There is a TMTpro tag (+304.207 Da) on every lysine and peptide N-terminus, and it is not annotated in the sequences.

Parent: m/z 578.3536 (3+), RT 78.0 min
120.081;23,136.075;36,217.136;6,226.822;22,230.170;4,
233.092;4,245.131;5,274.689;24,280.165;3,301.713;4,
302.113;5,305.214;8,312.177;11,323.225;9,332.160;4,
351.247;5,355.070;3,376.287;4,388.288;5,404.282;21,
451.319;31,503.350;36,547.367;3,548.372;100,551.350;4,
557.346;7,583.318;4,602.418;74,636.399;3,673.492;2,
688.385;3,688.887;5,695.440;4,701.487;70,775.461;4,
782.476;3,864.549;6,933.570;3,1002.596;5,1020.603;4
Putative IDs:
* VVVVYSSFPK (very strong)
Formula: C71[13C]14H135N13[15N]4O20
Calculated mass: 1732.0420 Da
Error: -1.8 ppm
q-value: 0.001
Taxon: Bdellovibrio bacteriovorus
Order not shown by the fragments: none
What each peak is: imm F = 120.081, imm Y = 136.075, y2 2+ = 274.689, cleaved tag = 305.214, SFP internal = 332.160, a1 = 376.287, b1 = 404.282, y1 = 451.319, b2 = 503.350, y2 = 548.372, b3 = 602.418, a4 = 673.492, y3 = 695.440, b4 = 701.487, y4 = 782.476, b5 = 864.549, b6-H2O = 933.570, b7-H2O = 1020.603

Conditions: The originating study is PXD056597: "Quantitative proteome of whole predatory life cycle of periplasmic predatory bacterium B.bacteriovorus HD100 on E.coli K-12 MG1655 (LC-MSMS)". The sample was prepared from Bdellovibrio bacteriovorus HD100. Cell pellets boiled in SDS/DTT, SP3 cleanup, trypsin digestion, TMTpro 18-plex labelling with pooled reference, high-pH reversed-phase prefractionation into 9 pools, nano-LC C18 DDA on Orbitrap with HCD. Sample conditions: strain: HD100 and K-12 MG1655; material: cell pellet; genotype: wild type; medium: Ca/HEPES buffer. Enzyme: trypsin. Spectra were acquired on Orbitrap Fusion Lumos.